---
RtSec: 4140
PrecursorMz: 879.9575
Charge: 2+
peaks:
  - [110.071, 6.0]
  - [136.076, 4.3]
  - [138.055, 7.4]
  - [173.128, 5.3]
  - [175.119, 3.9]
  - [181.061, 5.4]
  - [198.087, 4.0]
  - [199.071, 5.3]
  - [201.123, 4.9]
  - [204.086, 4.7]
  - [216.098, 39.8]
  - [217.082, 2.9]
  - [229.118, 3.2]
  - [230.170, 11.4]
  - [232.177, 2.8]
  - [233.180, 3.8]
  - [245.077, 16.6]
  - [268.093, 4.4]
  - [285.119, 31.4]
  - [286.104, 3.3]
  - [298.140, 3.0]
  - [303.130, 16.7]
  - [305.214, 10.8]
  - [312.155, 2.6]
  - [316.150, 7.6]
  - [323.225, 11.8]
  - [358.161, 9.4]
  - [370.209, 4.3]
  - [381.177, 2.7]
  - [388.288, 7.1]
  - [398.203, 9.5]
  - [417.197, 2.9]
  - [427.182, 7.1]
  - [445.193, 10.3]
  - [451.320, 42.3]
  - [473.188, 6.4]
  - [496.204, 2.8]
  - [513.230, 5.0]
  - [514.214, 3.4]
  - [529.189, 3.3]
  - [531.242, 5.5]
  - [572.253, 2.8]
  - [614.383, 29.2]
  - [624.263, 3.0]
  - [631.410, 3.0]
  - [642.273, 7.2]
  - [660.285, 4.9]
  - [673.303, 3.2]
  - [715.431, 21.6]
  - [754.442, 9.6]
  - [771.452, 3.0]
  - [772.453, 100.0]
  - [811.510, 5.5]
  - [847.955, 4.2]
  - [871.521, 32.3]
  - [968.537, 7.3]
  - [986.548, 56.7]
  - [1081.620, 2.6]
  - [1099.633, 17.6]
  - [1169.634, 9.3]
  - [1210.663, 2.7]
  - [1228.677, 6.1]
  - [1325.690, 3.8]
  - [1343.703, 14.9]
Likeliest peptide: SQSIDEIDVGTYK(tmtpro) (confidence 99%)
Modified residues: a TMTpro tag on K13 | Calculated monoisotopic mass: 1757.9008 Da | Mass error: -0.2 ppm | Bonds covered: 11 of 12 | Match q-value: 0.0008 | Precursor neutral mass: 1757.900 Da | Stretches of unproven order: S1-Q2
Peak labels:
ion	m/z
y1	451.320
y2	614.383
y3	715.431
y4	772.453
y5	871.521
y6	986.548
y7	1099.633
y8	1228.677
y9	1343.703
b2	216.098
b3	303.130
b5	531.242
b6	660.285
y4-18	754.442
y6-18	968.537
y7-18	1081.620
y8-18	1210.663
y9-18	1325.690
b2-18	198.087
b2-17	199.071
b3-18	285.119
b3-17	286.104
b4-18	398.203
b5-18	513.230
b5-17	514.214
b6-18	642.273
internal SI-28	173.128
internal SI	201.123
internal DE-28	217.082
internal ID	229.118
internal DE	245.077
internal SID-18	298.140
internal SID	316.150
internal IDE	358.161
internal SIDE	445.193
internal DEID	473.188
Y immonium	136.076
intact tag	305.214

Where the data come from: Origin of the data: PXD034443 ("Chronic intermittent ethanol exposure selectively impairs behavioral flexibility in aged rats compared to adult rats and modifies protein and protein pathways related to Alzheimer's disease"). The sample originates from Rattus norvegicus. Sample conditions: material: hippocampus; time: young adult (8 weeks old at start); tmt mix: ethanol gavage and water gavage rats; fraction: 9. The digesting enzyme was trypsin. Analysis was carried out on Q Exactive HF.